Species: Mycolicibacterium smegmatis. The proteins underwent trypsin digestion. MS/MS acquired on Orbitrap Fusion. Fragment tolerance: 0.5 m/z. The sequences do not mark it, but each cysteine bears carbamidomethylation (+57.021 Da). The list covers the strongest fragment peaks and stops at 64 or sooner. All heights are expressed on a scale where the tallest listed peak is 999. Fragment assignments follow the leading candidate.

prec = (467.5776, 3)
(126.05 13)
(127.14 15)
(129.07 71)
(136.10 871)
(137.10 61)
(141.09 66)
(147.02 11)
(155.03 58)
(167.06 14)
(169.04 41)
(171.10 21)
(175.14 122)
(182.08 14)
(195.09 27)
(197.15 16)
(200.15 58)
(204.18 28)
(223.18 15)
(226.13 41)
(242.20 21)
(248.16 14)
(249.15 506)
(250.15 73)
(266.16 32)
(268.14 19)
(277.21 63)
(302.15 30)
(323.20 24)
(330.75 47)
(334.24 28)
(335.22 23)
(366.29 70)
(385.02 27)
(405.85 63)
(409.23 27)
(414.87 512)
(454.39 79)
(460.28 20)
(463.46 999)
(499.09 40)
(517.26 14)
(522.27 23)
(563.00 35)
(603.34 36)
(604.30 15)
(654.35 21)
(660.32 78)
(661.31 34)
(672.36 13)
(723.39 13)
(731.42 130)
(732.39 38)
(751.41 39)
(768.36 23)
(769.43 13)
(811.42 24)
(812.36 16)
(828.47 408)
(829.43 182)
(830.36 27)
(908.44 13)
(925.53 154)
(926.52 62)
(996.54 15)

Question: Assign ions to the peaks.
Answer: Imm-Y 136.10 | y1 175.14 | a2 249.15 | b2 277.21 | y6++ 330.75 | b3 334.24 | y7++ 366.29 | y3 409.23 | y8++ 414.87 | y9++ 463.46 | y12++ 563.00 | y5 603.34 | y5 isotope 604.30 | y6 660.32 | y6 isotope 661.31 | y7 731.42 | y7 isotope 732.39 | y8-NH3 811.42 | y8-NH3 isotope 812.36 | y8 828.47 | y8 isotope 829.43 | y9 925.53 | y9 isotope 926.52 | y10 996.54

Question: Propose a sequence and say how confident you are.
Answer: YIGAAPPAGHGPHR
Estimated confidence: 0.99
Could also be: none close

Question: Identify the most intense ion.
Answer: m/z 463.46 = y9++; the last 9 residues (PPAGHGPHR), charge 2+.

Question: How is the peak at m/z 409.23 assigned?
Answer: m/z 409.23, ion y3, the last 3 residues (PHR), charge 1+.